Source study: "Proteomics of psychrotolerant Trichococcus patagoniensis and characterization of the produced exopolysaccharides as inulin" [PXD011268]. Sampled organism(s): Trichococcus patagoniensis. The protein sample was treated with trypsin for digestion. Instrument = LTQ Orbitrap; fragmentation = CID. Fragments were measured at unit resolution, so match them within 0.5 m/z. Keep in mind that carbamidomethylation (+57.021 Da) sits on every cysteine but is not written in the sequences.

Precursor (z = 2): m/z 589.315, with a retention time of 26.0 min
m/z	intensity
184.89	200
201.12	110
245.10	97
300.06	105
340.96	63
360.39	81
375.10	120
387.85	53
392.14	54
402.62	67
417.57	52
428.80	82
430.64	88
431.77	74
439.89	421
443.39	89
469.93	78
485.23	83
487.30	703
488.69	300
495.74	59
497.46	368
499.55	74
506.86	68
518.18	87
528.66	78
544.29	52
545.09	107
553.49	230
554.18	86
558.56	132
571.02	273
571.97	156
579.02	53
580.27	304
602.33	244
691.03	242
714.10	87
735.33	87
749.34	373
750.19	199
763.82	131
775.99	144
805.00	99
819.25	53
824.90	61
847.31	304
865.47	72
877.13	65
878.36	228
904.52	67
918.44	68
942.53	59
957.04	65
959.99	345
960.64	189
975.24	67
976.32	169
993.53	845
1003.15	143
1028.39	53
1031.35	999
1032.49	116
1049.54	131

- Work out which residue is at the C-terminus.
  Lysine (K)

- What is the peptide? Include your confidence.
  1. AIDEFDRLAK (99%)

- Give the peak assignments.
  b2+ at 184.89; y2-NH3+ at 201.12; b3+ at 300.06; y6++ at 375.10; y7++ at 439.89; y4+ at 487.30; y8++ at 497.46; prec-H2O++ at 580.27; y5+ at 602.33; b6+ at 691.03; y6+ at 749.34; y6+ iso1 at 750.19; a7+ at 819.25; b7+ at 847.31; y7+ at 878.36; b8-H2O+ at 942.53; y8-NH3+ at 976.32; y8+ at 993.53; b9+ at 1031.35; b9+ iso1 at 1032.49

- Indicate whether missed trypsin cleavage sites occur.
  Count: 1. Location: after R7.